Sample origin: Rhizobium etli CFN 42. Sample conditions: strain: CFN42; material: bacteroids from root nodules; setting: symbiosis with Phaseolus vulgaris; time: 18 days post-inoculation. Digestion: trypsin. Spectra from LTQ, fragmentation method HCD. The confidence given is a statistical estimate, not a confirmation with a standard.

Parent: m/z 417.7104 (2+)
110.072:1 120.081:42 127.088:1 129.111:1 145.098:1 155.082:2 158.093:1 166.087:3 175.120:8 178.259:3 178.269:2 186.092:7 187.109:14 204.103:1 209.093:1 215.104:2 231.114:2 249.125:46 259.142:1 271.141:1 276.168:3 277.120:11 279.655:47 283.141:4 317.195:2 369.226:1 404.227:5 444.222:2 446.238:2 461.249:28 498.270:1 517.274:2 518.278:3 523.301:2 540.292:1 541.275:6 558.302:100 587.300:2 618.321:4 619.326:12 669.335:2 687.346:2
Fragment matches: y1 +R at 175.120, y2 +T at 276.168, y3 +Q at 404.227, y4 +G at 461.249, y5 +P at 558.302, y5++ at 279.655, y6 +E at 687.346, b2 +FE at 277.120, y1-NH3 at 158.093, y2-NH3 at 259.142, y4-NH3 at 444.222, y5-H2O at 540.292, y5-NH3 at 541.275, y5-NH3++ at 271.141, y6-H2O at 669.335, a2 at 249.125, internal PG-CO at 127.088, internal PG at 155.082, internal PGQ at 283.141, Imm-F at 120.081
Best hit: FEPGQTR (confidence 0.99)
Elemental formula: C36H55N11O12; Backbone bonds with an ion: 6 of 6; From protein: Urease subunit beta (ureB, Q2K514); Residues: 71-77; Precursor neutral mass: 833.406 Da